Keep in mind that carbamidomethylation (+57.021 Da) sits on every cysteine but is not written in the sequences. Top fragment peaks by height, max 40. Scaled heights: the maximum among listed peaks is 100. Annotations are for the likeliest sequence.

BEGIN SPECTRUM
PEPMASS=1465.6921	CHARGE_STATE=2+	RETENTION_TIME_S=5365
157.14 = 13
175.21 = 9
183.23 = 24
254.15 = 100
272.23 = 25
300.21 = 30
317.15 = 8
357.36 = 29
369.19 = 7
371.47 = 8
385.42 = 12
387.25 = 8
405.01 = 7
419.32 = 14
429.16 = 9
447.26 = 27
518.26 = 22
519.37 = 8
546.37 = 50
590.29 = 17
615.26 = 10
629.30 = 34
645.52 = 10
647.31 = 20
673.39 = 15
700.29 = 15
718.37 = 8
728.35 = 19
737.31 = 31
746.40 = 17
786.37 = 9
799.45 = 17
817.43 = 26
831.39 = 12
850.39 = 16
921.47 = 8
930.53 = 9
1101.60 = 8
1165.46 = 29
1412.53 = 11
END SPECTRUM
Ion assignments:
- y3 +EEK, 405.01
- y5 +AN, 590.29
- y6 +M(+15.99), 737.31
- y7 +I, 850.39
- y8 +A, 921.47
- y10 +PF, 1165.46
- y12 +SC, 1412.53
- b3 +VTA, 272.23
- b4 +I, 385.42
- b8, 831.39
- b9 +V, 930.53
- y3-H2O, 387.25
- b2-H2O, 183.23
- b3-H2O, 254.15
- a4, 357.36
Potential peptides: {"VTAIPSDFVTVASTESCPFAIM(+15.99)ANEEK": 0.90}
Mods: oxidation on M22
Elemental formula: C127H200N30O45S2
Theoretical neutral mass: 2929.3725 Da
Explained intensity: 45%
Cleavages seen: 11 of 26
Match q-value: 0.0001
Observed mass: 2929.370 Da
Order not fixed by the main ion series: V1-A3, P5-F8, T10-E15, S16-C17, P18-F19, A23-N24, E25-K27

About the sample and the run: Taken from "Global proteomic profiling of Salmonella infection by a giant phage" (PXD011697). Sample organism: Salmonella phage SPN3US. The sample: material: cells; medium: M9CA medium with glucose. Protease for the digest: trypsin. Recorded on Orbitrap Fusion Lumos. Fragment masses are of low resolution, good to about 0.5 m/z.